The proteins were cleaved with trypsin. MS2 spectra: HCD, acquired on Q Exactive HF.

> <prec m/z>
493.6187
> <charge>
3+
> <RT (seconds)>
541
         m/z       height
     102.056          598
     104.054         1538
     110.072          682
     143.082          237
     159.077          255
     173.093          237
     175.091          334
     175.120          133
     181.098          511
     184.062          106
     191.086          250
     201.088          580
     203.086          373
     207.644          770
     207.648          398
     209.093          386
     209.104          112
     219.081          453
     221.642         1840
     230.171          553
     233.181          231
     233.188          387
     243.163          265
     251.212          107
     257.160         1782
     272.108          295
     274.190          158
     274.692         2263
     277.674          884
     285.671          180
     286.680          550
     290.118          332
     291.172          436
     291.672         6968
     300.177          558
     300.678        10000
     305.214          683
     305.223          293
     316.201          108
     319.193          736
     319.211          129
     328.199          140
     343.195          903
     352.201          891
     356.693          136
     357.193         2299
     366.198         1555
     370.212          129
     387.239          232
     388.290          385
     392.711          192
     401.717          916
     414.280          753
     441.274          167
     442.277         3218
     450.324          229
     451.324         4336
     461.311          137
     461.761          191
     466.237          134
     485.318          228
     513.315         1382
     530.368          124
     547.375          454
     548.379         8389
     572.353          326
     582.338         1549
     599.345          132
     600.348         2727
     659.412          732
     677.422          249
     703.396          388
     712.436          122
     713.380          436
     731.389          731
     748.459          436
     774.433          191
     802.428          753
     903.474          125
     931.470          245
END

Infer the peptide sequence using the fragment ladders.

In neutral form, the 3+ precursor at m/z 493.6187 has a mass of 1477.834 Da.

The y-ion series, read from the C-terminus, with a start of 19.018 (water plus a proton):
y1 451.324: +432.306 = K(+304.21)
y2 548.379: +97.055 = P
y3 677.422: +129.043 = E
y4 748.459: +71.037 = A
Remainder from the last y ion to MH+: 730.38 = an open gap

b ladder as read from the N-terminus, with a proton (1.007) as the base:
b1 442.277: +441.270 = H with the terminal +304.21
b2 513.315: +71.038 = A
b3 600.348: +87.033 = S
b4 731.389: +131.041 = M
b5 802.428: +71.039 = A
b6 931.470: +129.042 = E
(MH+ - H2O) less the final b ion: 529.36 = a gap that fits K(+304.21) + P (order open)

Peptide match [+304.2071]-HASMAEPK[+304.2071]; calc. mass 1477.821 Da.

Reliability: very high, 99%
Peak assignments:
102.056,immonium E
104.054,immonium M
110.072,immonium H
159.077,int AS
173.093,int AE-CO
175.091,int MA-CO
191.086,int SM-CO
201.088,int AE
203.086,int MA
219.081,int SM
221.642,b1(2+)
257.160,b2(2+)
272.108,int ASM-H2O
274.692,y2(2+)
290.118,int ASM
291.672,b3-H2O(2+)
300.678,b3(2+)
305.214,intact tag
357.193,b4-H2O(2+)
366.198,b4(2+)
392.711,b5-H2O(2+)
401.717,b5(2+)
414.280,a1
442.277,b1
451.324,y1
466.237,b6(2+)
485.318,a2
513.315,b2
530.368,y2-H2O
548.379,y2
572.353,a3
582.338,b3-H2O
600.348,b3
659.412,y3-H2O
677.422,y3
703.396,a4
713.380,b4-H2O
731.389,b4
748.459,y4
774.433,a5
802.428,b5
903.474,a6
931.470,b6